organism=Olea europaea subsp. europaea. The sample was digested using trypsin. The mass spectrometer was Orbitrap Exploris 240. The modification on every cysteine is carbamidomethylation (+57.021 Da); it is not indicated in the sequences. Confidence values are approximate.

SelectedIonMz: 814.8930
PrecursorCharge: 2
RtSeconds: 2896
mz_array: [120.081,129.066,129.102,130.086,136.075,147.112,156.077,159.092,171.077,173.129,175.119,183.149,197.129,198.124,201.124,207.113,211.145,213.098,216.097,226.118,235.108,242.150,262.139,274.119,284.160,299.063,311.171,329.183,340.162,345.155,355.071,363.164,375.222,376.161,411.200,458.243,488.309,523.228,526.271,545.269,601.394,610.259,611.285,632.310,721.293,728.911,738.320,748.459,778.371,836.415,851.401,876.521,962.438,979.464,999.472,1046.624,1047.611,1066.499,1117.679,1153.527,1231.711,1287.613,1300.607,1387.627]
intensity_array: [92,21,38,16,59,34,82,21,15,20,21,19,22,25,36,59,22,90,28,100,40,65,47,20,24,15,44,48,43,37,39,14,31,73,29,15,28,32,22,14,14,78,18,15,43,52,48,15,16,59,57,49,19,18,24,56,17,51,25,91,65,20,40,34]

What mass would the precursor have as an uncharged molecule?
Neutral mass: 1627.771 Da; formula: (m/z − 1.00728) × 2.

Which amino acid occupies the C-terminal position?
H = histidine.

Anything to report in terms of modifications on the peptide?
Modifications to report: none.

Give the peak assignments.
120.081 = Imm-F, 129.066 = b_2+, 136.075 = Imm-Y, 156.077 = y_1+, 173.129 = int. LS-CO, 201.124 = int. LS, 207.113 = int. SF-CO, 213.098 = y_2+, 216.097 = int. SQ, 235.108 = int. SF, 242.150 = b_3+, 311.171 = b_4-H2O+, 329.183 = b_4+, 345.155 = int. QSF-H2O, 363.164 = int. QSF, 376.161 = y_3+, 458.243 = b_5-H2O+, 523.228 = y_4+, 545.269 = b_6-H2O+, 610.259 = y_5+, 632.310 = b_7-H2O+, 721.293 = y_6-NH3+, 738.320 = y_6+, 778.371 = b_8+, 851.401 = y_7+, 962.438 = y_8-NH3+, 979.464 = y_8+, 1066.499 = y_9+, 1153.527 = y_10+, 1300.607 = y_11+, 1387.627 = y_12+

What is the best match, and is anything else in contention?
{"GALSFSSQLQSFYGH": "99%"}

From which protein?
Aspartyl protease family 2-like (OLEA9_A083971, A0A8S0U6J1), residues 325 to 339; the same sequence is also encoded elsewhere (other genes: 1).

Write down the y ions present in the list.
y1, y2, y3, y4, y5, y6, y7, y8, y9, y10, y11 and y12.

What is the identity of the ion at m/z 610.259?
For m/z 610.259, the assignment is y_5+: the last 5 residues (SFYGH), charge 1+.

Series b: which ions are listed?
b2, b3, b4 and b8.